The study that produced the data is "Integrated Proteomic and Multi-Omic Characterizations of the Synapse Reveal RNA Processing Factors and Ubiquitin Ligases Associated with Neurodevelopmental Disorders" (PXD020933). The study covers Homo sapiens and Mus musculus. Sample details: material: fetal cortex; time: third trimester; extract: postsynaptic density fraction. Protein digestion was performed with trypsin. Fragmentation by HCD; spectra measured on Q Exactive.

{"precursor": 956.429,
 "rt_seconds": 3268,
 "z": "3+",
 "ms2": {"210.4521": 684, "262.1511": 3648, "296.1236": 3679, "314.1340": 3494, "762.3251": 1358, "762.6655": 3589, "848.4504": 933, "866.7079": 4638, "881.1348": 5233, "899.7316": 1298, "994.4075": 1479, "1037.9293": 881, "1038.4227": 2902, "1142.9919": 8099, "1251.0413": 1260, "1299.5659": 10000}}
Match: GLVPSEPLSTC(cam)SDDVDRC(cam)SNISTDSR
P(correct): 60%
Alternative assignments: other 40%
Precursor neutral mass: 2866.265 Da
Ions assigned:
262.1511 y2
296.1236 PSE-H2O internal
314.1340 PSE internal
866.7079 y23+++
899.7316 y24+++
994.4075 y17++
1037.9293 y18++
1142.9919 y20++
1251.0413 y22++
1299.5659 y23++